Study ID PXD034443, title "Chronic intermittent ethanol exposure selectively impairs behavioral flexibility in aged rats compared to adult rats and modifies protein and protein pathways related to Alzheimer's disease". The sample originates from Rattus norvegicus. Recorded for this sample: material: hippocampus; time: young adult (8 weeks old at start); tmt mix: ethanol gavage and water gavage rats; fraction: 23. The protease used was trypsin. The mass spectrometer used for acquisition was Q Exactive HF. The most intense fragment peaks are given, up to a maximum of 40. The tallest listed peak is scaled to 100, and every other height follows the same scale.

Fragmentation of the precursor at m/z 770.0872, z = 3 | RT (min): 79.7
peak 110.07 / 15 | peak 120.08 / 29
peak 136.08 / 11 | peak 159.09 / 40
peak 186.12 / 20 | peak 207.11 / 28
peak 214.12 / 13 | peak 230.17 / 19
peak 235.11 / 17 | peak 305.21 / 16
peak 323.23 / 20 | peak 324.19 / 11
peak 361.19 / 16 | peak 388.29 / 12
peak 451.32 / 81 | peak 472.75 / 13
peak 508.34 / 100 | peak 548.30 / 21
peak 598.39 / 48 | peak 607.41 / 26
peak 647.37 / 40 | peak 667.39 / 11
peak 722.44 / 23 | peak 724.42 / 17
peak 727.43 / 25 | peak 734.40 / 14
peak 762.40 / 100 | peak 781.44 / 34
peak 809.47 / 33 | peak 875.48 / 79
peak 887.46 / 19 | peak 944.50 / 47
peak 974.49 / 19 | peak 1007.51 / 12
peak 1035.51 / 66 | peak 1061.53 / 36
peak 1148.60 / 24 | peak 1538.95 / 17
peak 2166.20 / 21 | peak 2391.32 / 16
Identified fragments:
451.32	y1 +K(+304.21)
667.39	y3 +SE
724.42	y4 +G
781.44	y5 +G
214.12	b2 +NV
361.19	b3 +F
186.12	a2
120.08	F immonium
305.21	whole tag
Proposed sequence: NVFIAQNVASLQELGGSEK(+304.21) [0.90]
Modifications: a TMTpro tag on K19; Cleavages seen: 6 of 18; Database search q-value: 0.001